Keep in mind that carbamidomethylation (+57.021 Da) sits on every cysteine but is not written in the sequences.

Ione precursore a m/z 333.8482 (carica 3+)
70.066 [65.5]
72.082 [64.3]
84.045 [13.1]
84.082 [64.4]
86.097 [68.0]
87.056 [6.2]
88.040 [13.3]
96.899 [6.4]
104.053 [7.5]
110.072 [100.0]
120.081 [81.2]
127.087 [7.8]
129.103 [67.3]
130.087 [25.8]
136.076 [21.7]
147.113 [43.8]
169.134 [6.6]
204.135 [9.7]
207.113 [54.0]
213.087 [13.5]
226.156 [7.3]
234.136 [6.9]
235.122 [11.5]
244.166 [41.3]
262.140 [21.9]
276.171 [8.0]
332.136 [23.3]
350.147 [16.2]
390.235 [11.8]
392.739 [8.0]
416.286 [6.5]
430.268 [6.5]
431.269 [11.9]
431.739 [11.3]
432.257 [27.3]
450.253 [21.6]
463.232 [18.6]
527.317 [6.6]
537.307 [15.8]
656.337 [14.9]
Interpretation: HPDIFKDK
ID confidence: near certain
Modifications: none | Elemental formula: C46H70N12O13 | Mass error: +4.2 ppm | Intensity explained: 66% | Bonds covered: 7 of 7 | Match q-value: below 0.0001 | Organism: Mus musculus
Fragment annotation: {"y1": 147.11, "y2": 262.14, "y3": 390.24, "y4": 537.31, "y7^2": 431.74, "b2": 235.12, "b3": 350.15, "b4": 463.23, "y1-H2O": 129.10, "y1-NH3": 130.09, "b3-H2O": 332.14, "internal-PD": 213.09, "internal-FK": 276.17, "Imm-P": 70.07, "Imm-K-NH3": 84.08, "Imm-L/I": 86.10, "Imm-D": 88.04, "Imm-H": 110.07, "Imm-F": 120.08}

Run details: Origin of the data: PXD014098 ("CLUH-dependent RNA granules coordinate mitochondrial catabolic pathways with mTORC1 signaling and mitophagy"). The sample analysed here came from Mus musculus. Sample conditions: material: primary hepatocytes; genotype: liver-specific Cluh knockout. The proteins underwent trypsin digestion. Precursors were fragmented using HCD; instrument: Q Exactive.